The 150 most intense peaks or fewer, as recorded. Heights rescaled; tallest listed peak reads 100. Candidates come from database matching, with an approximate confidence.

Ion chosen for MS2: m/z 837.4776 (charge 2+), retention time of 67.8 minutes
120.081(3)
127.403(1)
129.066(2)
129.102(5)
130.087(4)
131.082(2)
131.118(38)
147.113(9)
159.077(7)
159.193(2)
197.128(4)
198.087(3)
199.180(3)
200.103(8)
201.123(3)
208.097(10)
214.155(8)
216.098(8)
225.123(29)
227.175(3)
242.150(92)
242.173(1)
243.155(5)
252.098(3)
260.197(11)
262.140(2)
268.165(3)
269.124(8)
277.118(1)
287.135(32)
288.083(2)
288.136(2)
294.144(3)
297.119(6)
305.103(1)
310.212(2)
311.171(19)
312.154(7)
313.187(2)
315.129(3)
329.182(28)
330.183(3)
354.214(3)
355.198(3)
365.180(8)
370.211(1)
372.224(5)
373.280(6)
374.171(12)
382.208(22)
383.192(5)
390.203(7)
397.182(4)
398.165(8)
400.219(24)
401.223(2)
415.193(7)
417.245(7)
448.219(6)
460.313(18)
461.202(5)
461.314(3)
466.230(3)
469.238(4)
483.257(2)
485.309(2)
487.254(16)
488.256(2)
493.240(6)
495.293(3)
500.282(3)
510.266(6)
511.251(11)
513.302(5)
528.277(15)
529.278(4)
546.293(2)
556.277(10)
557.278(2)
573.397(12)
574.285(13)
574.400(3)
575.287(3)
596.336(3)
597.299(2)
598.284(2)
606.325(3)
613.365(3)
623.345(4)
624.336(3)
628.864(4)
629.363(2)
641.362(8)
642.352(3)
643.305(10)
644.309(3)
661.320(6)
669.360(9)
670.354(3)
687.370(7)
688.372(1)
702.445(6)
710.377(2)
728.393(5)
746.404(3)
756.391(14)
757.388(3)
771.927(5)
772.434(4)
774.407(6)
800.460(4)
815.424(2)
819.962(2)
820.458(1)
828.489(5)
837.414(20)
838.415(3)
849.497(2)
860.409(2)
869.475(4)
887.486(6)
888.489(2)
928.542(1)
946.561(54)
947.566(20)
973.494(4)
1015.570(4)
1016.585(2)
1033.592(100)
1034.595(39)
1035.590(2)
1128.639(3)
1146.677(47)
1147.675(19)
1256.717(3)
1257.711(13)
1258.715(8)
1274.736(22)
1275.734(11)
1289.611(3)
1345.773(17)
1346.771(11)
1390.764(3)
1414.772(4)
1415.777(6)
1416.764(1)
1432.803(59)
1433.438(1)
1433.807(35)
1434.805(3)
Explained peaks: y1 = 147.11, y2 = 260.20, y3 = 373.28, y4 = 460.31, y5 = 573.40, y6 = 702.45, y8 = 946.56, y9 = 1033.59, y10 = 1146.68, y11 = 1274.74, y12 = 1345.77, y13 = 1432.80, b2 = 242.15, b3 = 329.18, b4 = 400.22, b5 = 528.28, b6 = 641.36, b7 = 728.39, y1-H2O = 129.10, y1-NH3 = 130.09, y8-H2O = 928.54, y11-H2O = 1256.72, y11-NH3 = 1257.71, y11-H2O²⁺ = 628.86, y13-NH3 = 1415.78, y14-H2O²⁺ = 771.93, b2-NH3 = 225.12, b3-H2O = 311.17, b3-NH3 = 312.15, b4-H2O = 382.21, b4-NH3 = 383.19, b5-H2O = 510.27, b5-NH3 = 511.25, b6-H2O = 623.35, b6-NH3 = 624.34, b7-H2O = 710.38, a2 = 214.16, a4 = 372.22, a5 = 500.28, a6 = 613.37, internal SA-CO = 131.08, internal SA = 159.08, internal QS-H2O = 198.09, internal II-CO = 199.18, internal AQ = 200.10, internal IS = 201.12, internal QS = 216.10, internal II = 227.18, internal QSA-H2O = 269.12, internal FE = 277.12, internal QSA = 287.14, internal AQI = 313.19, internal PFE = 374.17, internal FEL = 390.20, internal QSAQ = 415.19, internal SPFE = 461.20, internal PFEL = 487.25, internal PFELS = 574.29, internal PFELSI = 687.37, imm(F) = 120.08, b2+i = 243.16, internal QSA+i = 288.14, b3+i = 330.18, b4+i = 401.22, y4+i = 461.31, internal PFEL+i = 488.26, b5+i = 529.28, y5+i = 574.40, internal PFELS+i = 575.29, y11-H2O²⁺+i = 629.36, internal PFELSI+i = 688.37, y14-H2O²⁺+i = 772.43, y8+i = 947.57, y9+i = 1034.60, y9+2i = 1035.59, y10+i = 1147.68, y11-NH3+i = 1258.72, y11+i = 1275.73, y12+i = 1346.77, y13+i = 1433.81, y13+2i = 1434.81
Matches: {"LQSAQISPFELSIIK": "confident"}
Calculated mass: 1672.9400 Da | Mass error: +0.4 ppm | Bond coverage: 12 of 14 | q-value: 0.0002 | Protein's organism: Psylliodes chrysocephalus | Precursor neutral mass: 1672.941 Da

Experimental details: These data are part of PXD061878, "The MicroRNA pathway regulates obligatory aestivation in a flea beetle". Sample: Psylliodes chrysocephalus. Sample conditions: material: whole body, adult females (pool of 4). Digested with trypsin. Data were collected with HCD fragmentation on Q Exactive.